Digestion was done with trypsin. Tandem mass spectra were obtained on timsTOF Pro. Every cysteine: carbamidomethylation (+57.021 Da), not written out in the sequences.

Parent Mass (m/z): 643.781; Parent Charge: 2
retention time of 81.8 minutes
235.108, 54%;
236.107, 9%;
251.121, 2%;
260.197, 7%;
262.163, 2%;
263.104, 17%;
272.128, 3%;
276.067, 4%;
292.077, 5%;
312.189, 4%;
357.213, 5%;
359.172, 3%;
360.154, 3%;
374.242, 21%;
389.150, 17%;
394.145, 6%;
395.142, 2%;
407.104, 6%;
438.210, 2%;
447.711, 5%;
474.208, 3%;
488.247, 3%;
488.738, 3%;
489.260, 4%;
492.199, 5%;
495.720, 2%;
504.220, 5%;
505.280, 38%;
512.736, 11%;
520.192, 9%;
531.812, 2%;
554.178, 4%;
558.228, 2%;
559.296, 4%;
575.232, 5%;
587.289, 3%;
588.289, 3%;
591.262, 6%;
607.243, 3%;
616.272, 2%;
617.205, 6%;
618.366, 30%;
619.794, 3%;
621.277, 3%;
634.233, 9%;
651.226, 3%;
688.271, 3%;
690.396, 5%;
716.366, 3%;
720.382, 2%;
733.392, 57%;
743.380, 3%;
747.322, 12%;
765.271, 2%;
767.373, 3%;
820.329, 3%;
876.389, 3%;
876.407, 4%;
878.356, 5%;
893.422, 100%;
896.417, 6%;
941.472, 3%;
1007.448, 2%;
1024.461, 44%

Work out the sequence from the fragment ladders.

Neutral precursor mass: 1285.547 Da, from m/z 643.781 at charge 2+.

y ladder from the C-terminus, baseline water + proton = 19.018:
y2 260.197: +241.179 = a gap that could be K + L/I
y3 374.242: +114.045 = N
y4 505.280: +131.038 = M
y5 618.366: +113.086 = L/I
y6 733.392: +115.026 = D
y7 893.422: +160.030 = C(+57.02)
y8 1024.461: +131.039 = M
From the last y ion to the intact peptide (MH+): 262.09 = a gap that could be D + F, or M + M

b series, read from the N-terminus, beginning at a proton (1.007):
b2 263.104: +262.097 = a gap that could be D + F, or M + M
b3 394.145: +131.041 = M
b4 554.178: +160.033 = C(+57.02)

Result: <262.097>MCDLMN<241.179>, incomplete where a mass is shown. Each L may be isoleucine.

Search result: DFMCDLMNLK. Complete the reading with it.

DF accounts for the 262.097 gap (calc. 262.095).
LK accounts for the 241.179 gap (calc. 241.179).
Calculated mass 1285.551 Da; observed 1285.547 Da.

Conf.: 99%
Explained peaks: a2 = 235.108, y2 = 260.197, b2 = 263.104, int. CD = 276.067, int. MC = 292.077, y3-17 = 357.213, y3 = 374.242, int. CDL = 389.150, b3 = 394.145, int. MCD = 407.104, y7-18^2 = 438.210, y4-17 = 488.247, y8-17^2 = 504.220, y4 = 505.280, y8^2 = 512.736, int. MCDL = 520.192, b4 = 554.178, y5 = 618.366, y6-17 = 716.366, y6 = 733.392, y7-17 = 876.389, y7 = 893.422, y8-17 = 1007.448, y8 = 1024.461